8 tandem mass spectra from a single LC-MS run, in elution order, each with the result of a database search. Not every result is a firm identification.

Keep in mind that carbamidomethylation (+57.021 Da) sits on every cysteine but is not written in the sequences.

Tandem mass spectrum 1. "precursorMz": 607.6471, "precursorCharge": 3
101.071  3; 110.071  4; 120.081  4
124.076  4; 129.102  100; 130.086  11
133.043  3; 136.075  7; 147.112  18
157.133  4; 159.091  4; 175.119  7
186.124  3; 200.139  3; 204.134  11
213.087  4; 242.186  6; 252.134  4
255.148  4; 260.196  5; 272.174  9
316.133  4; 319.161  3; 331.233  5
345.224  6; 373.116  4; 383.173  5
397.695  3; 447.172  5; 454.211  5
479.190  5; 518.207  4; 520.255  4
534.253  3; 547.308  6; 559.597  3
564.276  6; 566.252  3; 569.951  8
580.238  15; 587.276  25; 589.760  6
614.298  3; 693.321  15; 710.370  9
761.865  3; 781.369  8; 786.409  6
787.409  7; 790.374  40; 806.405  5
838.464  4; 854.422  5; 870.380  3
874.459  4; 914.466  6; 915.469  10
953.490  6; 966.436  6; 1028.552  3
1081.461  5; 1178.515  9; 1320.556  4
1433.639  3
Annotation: 147.112: y1 +K; 260.196: y2 +L; 331.233: y3 +A; 547.308: y5 +SE; 710.370: y6 +Y; 838.464: y7 +K; 953.490: y8 +D; 761.865: y13^2; 790.374: y14^2 +G; 854.422: y15^2 +K; 569.951: y15^3; 242.186: b2 +LK; 781.369: b14^2; 129.102: y1-18; 130.086: y1-17; 966.436: b9-17; 136.075: imm Y
Leading candidate: LKGTED(-h2o)ELDKYSEALK
Confidence: 0.50
Next best: LKGT(-h2o)EDELDKYSEALK, probability 0.15; LKGTEDE(-h2o)LDKYSEALK, probability 0.10; LKGTE(-h2o)DELDKYSEALK, probability 0.10; other, probability 0.15
Neutral mass: 1819.919 Da

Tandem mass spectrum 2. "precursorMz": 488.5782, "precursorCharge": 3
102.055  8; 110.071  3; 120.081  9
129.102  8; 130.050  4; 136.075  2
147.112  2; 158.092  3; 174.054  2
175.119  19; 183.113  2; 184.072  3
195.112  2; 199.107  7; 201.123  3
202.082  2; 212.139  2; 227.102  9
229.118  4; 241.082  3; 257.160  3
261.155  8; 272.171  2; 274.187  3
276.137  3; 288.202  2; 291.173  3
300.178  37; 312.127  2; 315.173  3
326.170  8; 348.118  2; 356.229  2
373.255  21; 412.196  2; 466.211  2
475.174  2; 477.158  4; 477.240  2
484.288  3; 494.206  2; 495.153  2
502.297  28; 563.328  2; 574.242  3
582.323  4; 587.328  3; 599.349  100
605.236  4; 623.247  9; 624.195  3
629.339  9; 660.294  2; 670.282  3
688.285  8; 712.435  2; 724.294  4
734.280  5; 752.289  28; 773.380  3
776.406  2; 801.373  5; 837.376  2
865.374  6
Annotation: 175.119: y1 +R; 274.187: y2 +V; 373.255: y3 +V; 502.297: y4 +E; 599.349: y5 +P; 300.178: y5^2; 712.435: y6 +L; 276.137: b2 +KM(ox); 494.206: b3 +W(diox); 623.247: b4 +E; 312.127: b4^2; 752.289: b5 +E; 865.374: b6 +L; 158.092: y1-17; 257.160: y2-17; 356.229: y3-17; 484.288: y4-18; 582.323: y5-17; 291.173: y5-18^2; 212.139: b2-64; 605.236: b4-18; 734.280: b5-18; 801.373: b6-64; 466.211: a3; 724.294: a5; 837.376: a6; 199.107: internal-PE-28; 201.123: internal-EV-28; 227.102: internal-PE; 229.118: internal-EV; 326.170: internal-PEV; 348.118: internal-W(diox)E; 477.158: internal-W(diox)EE; 495.153: internal-M(ox)W(diox)E; 624.195: internal-M(ox)W(diox)EE; 102.055: imm E
Leading candidate: KM(ox)W(diox)EELPEVVR
Confidence: 0.90
Chemical formula: C64H102N16O21S; Neutral mass: 1462.713 Da

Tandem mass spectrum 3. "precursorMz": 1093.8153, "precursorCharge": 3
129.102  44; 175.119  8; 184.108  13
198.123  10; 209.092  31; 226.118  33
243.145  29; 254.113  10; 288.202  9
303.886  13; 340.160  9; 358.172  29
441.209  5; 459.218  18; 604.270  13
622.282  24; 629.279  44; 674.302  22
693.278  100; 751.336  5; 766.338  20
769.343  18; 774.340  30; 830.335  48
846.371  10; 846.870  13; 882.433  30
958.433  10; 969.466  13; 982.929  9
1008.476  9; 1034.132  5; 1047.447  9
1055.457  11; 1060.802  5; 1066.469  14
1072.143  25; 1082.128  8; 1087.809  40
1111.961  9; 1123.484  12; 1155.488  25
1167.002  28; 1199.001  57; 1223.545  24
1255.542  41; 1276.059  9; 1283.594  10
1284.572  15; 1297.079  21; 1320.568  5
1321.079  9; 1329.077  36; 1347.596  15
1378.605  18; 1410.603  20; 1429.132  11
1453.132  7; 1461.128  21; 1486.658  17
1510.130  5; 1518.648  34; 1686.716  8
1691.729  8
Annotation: 175.119: y1 +R; 693.278: y5; 830.335: y6 +H; 958.433: y7 +K; 1347.596: y10 +FQN; 674.302: y10^2; 1691.729: y14; 846.371: y14^2; 982.929: y16^2 +CI; 1047.447: y17^2 +E; 1111.961: y18^2 +E; 1155.488: y19^2 +S; 1199.001: y20^2 +S; 1255.542: y21^2 +L; 1329.077: y22^2 +F; 1410.603: y23^2 +Y; 1461.128: y24^2 +T; 1518.648: y25^2 +D; 243.145: b2 +NK; 358.172: b3 +D; 459.218: b4 +T; 622.282: b5 +Y; 769.343: b6 +F; 882.433: b7 +L; 969.466: b8 +S; 629.279: y5-64; 766.338: y6-64; 1008.476: y8-64; 1055.457: y8-17; 1283.594: y10-64; 1123.484: y19-64^2; 1167.002: y20-64^2; 1223.545: y21-64^2; 1297.079: y22-64^2; 1320.568: y22-17^2; 1378.605: y23-64^2; 1429.132: y24-64^2; 1510.130: y25-17^2; 226.118: b2-17; 340.160: b3-18; 441.209: b4-18; 604.270: b5-18; 751.336: b6-18; 1284.572: b22-18^2; 1072.143: precursor-64^3; 1087.809: precursor-17^3; 846.870: y14^2 isotope; 1321.079: y22-17^2 isotope
Leading candidate: NKDTYFLSSEECITAGDFQNKHPNM(ox)CR via the M+1 peak
Confidence: 0.95
Next best: NKDTYFLSSEECITAGDFQNKHP(ox)NMCR via the M+1 peak, probability 0.05
Chemical formula: C137H208N40O48S3; Neutral mass: 3278.424 Da (M+1 peak)

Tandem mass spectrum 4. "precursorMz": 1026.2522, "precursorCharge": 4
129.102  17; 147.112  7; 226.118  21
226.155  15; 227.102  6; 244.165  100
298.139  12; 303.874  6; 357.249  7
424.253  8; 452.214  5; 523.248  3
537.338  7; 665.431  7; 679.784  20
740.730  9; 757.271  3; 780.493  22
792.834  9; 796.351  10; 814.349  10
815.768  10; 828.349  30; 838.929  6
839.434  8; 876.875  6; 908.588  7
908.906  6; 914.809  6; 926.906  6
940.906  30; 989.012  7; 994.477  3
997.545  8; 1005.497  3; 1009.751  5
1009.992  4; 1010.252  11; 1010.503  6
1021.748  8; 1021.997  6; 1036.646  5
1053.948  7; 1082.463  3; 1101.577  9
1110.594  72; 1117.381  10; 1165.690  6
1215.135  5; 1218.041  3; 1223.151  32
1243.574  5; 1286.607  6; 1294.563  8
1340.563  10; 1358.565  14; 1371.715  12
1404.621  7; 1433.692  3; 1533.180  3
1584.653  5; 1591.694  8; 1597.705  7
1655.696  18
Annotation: 147.112: y1 +K; 244.165: y2 +P; 357.249: y3 +I; 780.493: y7; 908.588: y8 +K; 1036.646: y9 +Q; 1165.690: y10 +E; 997.545: y19^2; 1110.594: y21^2 +PE; 740.730: y21^3; 1223.151: y23^2 +PQ; 815.768: y23^3; 1371.715: y26^2 +PEA; 914.809: y26^3; 757.271: b7; 1117.381: b10 +CAE; 1358.565: b12 +KL; 679.784: b12^2; 1584.653: b14 +PE; 792.834: b14^2; 1655.696: b15 +A; 828.349: b15^2; 876.875: b16^2 +P; 940.906: b17^2 +Q; 1053.948: b19^2 +PE; 1082.463: b20^2 +G; 129.102: y1-18; 226.155: y2-18; 1101.577: y21-18^2; 1294.563: b12-64; 1340.563: b12-18; 1591.694: b15-64; 1009.751: precursor-64^4; 226.118: internal-PQ; 227.102: internal-PE; 298.139: internal-PEA; 424.253: internal-PLNV; 452.214: internal-PQPE; 523.248: internal-PEAPQ; 537.338: internal-PLNVI; 1009.992: precursor-64^4 isotope; 1010.252: precursor-64^4 2nd isotope; 1010.503: precursor-64^4 3rd isotope
Leading candidate: GCTM(ox)GPHCAEKLPEAPQPEGPATSSSLQEQKPLNVIPK via the M+2 peak
Confidence: 0.85
Next best: other, probability 0.15
Chemical formula: C174H283N49O59S3; Neutral mass: 4100.980 Da (M+2 peak)

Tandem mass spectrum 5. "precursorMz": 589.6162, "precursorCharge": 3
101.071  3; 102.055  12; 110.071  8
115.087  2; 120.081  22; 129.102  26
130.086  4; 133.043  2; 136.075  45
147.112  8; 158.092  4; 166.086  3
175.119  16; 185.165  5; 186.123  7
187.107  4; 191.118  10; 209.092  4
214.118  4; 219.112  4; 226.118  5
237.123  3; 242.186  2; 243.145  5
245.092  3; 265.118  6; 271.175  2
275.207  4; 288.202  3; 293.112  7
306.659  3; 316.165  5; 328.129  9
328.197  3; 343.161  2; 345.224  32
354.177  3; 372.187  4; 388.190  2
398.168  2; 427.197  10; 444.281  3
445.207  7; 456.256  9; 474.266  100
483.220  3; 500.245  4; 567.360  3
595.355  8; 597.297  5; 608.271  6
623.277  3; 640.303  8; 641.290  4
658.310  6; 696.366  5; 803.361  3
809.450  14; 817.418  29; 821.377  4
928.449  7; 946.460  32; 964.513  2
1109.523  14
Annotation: 175.119: y1 +R; 288.202: y2 +L; 345.224: y3 +G; 474.266: y4 +E; 817.418: y7 +D(-h2o)FV; 946.460: y8 +E; 1109.523: y9 +Y; 243.145: b2 +NK; 372.187: b3 +E; 500.245: b4 +Q; 658.310: b6 +GT; 821.377: b7 +Y; 158.092: y1-17; 271.175: y2-17; 328.197: y3-17; 456.256: y4-18; 928.449: y8-18; 226.118: b2-17; 354.177: b3-18; 483.220: b4-17; 640.303: b6-18; 641.290: b6-17; 803.361: b7-18; 237.123: internal-TY-28; 245.092: internal-D(-h2o)F; 265.118: internal-TY; 293.112: internal-YE; 101.071: imm Q; 102.055: imm E; 120.081: imm F; 136.075: imm Y
Leading candidate: NKEQGTYED(-h2o)FVEGLR
Confidence: 0.85
Next best: other, probability 0.15
Chemical formula: C77H115N21O27; Neutral mass: 1765.827 Da

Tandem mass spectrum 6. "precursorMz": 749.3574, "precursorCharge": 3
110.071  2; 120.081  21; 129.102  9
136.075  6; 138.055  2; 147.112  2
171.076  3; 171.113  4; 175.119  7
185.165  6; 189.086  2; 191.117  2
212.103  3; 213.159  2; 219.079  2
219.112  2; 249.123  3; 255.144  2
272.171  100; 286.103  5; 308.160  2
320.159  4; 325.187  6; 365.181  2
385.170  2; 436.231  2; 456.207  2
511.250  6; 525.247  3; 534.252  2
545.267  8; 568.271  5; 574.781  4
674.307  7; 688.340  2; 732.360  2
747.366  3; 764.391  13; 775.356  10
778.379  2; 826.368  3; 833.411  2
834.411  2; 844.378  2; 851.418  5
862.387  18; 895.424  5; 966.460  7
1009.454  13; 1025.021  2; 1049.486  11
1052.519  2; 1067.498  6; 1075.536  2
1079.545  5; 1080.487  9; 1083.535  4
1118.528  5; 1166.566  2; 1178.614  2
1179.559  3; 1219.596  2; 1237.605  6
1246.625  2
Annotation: 175.119: y1 +R; 272.171: y2 +P; 545.267: y5 +SAD; 674.307: y6 +E; 775.356: y7 +T; 862.387: y8 +S; 1009.454: y9 +F; 1080.487: y10 +A; 1179.559: y11 +V; 212.103: b2 +NP; 325.187: b3 +L; 511.250: b5 +GE; 568.271: b6 +G; 764.391: b8 +PV; 851.418: b9 +S; 1067.498: b11 +N(deam)T; 1166.566: b12 +V; 1237.605: b13 +A; 255.144: y2-17; 844.378: y8-18; 308.160: b3-17; 365.181: b4-17; 747.366: b8-17; 833.411: b9-18; 1049.486: b11-18; 1219.596: b13-18; 171.076: internal-ST-18; 171.113: internal-LG; 189.086: internal-ST; 191.117: internal-AF-28; 219.112: internal-AF; 120.081: imm F; 834.411: b9-18 isotope
Leading candidate: NPLGEGPVSN(deam)TVAFSTESADPR
Confidence: 0.95
Chemical formula: C95H148N26O37; Neutral mass: 2245.050 Da

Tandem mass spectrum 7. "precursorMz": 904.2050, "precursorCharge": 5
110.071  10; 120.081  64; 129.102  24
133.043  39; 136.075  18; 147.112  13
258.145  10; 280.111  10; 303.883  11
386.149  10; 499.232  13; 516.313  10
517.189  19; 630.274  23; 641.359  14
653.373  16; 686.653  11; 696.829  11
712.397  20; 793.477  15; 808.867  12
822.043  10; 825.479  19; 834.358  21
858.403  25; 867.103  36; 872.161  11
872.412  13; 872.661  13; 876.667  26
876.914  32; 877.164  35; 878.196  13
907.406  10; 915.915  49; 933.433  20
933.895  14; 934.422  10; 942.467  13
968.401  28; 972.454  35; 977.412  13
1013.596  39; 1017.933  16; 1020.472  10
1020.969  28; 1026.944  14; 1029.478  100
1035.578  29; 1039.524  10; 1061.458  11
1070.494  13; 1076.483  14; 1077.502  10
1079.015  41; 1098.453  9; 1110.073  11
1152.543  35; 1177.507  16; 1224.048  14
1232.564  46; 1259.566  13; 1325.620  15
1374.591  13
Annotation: 147.112: y1 +K; 516.313: y4 +LQQ; 653.373: y5 +H; 1259.566: y10; 1374.591: y11 +D; 808.867: y13^2 +NK; 858.403: y14^2 +V; 915.915: y15^2 +D; 972.454: y16^2 +L; 1029.478: y17^2 +N; 686.653: y17^3; 1079.015: y18^2 +V; 1152.543: y19^2 +F; 1232.564: y20^2 +C; 822.043: y20^3; 1325.620: y22^2 +SV; 517.189: b4; 630.274: b5 +I; 834.358: b7 +GF; 933.433: b8 +V; 1177.507: b10 +ED; 933.895: b16^2; 977.412: b17^2 +S; 1026.944: b18^2 +V; 129.102: y1-18; 258.145: y2-17; 907.406: y15-17^2; 1020.472: y17-18^2; 1020.969: y17-17^2; 1070.494: y18-17^2; 1224.048: y20-17^2; 968.401: b17-18^2; 1017.933: b18-18^2; 1098.453: b19-17^2; 386.149: internal-PCQ; 499.232: internal-PCQI; 110.071: imm H; 120.081: imm F; 133.043: imm C(cam)
Leading candidate: MPCQIGFVEDKSENCASVCFVNLDVNKDECSTEHLQQK via the M+1 peak
Confidence: 0.99
Chemical formula: C187H295N53O67S5; Neutral mass: 4515.989 Da (M+1 peak)

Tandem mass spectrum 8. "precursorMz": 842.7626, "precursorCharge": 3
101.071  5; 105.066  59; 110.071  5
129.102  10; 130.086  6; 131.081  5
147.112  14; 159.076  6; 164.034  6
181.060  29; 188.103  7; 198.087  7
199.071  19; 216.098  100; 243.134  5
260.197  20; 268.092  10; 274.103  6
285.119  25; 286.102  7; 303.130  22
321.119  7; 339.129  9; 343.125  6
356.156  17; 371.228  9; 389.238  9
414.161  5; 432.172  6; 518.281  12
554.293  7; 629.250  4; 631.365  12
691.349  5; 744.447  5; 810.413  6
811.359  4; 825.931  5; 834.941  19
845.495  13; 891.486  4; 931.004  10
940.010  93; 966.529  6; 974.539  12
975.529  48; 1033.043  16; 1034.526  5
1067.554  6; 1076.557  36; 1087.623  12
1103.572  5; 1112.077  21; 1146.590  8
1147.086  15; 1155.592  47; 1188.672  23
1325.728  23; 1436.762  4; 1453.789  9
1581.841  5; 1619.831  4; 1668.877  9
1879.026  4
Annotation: 147.112: y1 +K; 260.197: y2 +I; 389.238: y3 +E; 518.281: y4 +E; 631.365: y5 +L; 744.447: y6 +L; 845.495: y7 +T; 974.539: y8 +E; 1087.623: y9 +L; 1188.672: y10 +T; 1325.728: y11 +H; 1453.789: y12 +Q; 1581.841: y13 +Q; 1668.877: y14 +S; 834.941: y14^2; 891.486: y15^2 +L; 1879.026: y16 +P; 940.010: y16^2; 975.529: y17^2 +A; 1033.043: y18^2 +D; 1076.557: y19^2 +S; 1112.077: y20^2 +A; 1155.592: y21^2 +S; 216.098: b2 +SQ; 303.130: b3 +S; 129.102: y1-18; 130.086: y1-17; 371.228: y3-18; 1436.762: y12-17; 825.931: y14-18^2; 931.004: y16-18^2; 966.529: y17-18^2; 1067.554: y19-18^2; 1103.572: y20-17^2; 1146.590: y21-18^2; 1147.086: y21-17^2; 198.087: b2-18; 199.071: b2-17; 285.119: b3-18; 286.102: b3-17; 356.156: b4-18; 629.250: b7-18; 188.103: a2; 131.081: internal-SA-28; 159.076: internal-SA; 243.134: internal-LE; 274.103: internal-ASD; 554.293: internal-PLSQQ; 691.349: internal-PLSQQH; 101.071: imm Q; 110.071: imm H
Leading candidate: SQSASDAPLSQQHTLETLLEEIK via the M+1 peak
Confidence: 0.99
Chemical formula: C107H177N29O41; Neutral mass: 2525.266 Da (M+1 peak)

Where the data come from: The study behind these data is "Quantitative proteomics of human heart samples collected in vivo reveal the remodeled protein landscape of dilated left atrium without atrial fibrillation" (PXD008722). The origin of the sample is Homo sapiens. Sample conditions: material: right atrium biopsy; clinical group: mitral valve regurgitation; fraction: 2. The enzyme used for digestion was trypsin. Spectra from Q Exactive, fragmentation method HCD.